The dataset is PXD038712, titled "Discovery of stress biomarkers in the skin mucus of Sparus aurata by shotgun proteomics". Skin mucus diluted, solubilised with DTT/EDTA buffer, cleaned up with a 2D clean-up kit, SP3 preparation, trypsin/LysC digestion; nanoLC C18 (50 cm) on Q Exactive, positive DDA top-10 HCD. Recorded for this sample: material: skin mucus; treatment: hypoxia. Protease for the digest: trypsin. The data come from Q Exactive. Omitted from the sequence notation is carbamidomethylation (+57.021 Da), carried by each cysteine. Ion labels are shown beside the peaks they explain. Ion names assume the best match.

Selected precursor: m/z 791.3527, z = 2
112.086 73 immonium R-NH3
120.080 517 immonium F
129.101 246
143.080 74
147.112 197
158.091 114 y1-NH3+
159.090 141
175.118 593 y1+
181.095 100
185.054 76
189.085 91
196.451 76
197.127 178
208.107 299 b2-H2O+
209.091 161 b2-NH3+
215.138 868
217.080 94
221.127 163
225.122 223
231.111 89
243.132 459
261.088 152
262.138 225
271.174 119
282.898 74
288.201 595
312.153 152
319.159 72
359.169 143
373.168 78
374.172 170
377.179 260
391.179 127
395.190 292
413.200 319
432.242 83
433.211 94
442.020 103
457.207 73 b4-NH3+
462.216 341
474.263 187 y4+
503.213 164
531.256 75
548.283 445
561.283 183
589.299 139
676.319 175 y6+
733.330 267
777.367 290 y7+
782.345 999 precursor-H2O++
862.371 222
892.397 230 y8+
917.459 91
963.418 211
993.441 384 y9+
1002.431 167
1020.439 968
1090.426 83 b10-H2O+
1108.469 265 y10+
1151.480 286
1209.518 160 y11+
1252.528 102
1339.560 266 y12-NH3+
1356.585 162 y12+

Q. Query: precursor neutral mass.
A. From (m/z − 1.00728) × 2 we get 1580.691 Da.

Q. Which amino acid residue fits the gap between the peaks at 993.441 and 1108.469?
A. Here the gap is 115.028, a match for aspartate (D) with its residue mass of 115.027.

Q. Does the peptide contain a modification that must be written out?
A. Negative.

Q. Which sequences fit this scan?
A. QPFTDTDTSDEAVR
Conf.: very high, 99%

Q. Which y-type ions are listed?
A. y1, y4, y6, y7, y8, y9, y10, y11 and y12.